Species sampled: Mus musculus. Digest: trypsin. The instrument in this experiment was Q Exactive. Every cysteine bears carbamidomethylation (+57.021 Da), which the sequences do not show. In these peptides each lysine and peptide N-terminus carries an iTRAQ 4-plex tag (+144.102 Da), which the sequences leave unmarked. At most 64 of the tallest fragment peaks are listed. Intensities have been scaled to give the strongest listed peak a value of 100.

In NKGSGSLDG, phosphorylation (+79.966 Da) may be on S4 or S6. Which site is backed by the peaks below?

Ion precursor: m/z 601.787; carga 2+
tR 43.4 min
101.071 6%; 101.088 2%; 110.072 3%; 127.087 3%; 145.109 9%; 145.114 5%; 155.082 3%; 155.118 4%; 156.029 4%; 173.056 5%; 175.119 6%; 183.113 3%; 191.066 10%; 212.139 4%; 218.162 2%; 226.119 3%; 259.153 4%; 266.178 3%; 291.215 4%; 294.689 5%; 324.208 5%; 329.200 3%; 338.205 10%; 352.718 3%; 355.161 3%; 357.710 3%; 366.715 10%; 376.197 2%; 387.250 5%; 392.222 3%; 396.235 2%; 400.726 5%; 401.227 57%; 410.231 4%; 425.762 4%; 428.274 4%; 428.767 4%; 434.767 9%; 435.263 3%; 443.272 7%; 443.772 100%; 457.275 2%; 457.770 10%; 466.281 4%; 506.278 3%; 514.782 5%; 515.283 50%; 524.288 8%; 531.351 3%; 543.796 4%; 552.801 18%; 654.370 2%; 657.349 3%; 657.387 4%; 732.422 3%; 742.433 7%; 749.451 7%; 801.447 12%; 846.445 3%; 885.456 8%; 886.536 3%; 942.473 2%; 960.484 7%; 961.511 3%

What is seen for b4++ at 338.205, b5++ at 366.715 and b5 at 732.422 fits S6 and does not fit S4. The site turns out to be S6: NKGSGS[Phospho]LDG.

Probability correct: 95%
Interpreted peaks:
cleaved tag	145.109
y2-H2O	173.056
y2	191.066
b1	259.153
b4-H2O++	329.200
b4++	338.205
b5-H2O++	357.710
b5++	366.715
b6-H3PO4++	401.227
b7-H3PO4++	457.770
b8-H3PO4++	515.283
b2	531.351
p-H3PO4++	552.801
b4-H2O	657.387
b5	732.422
b6-H3PO4	801.447
y8-H3PO4	846.445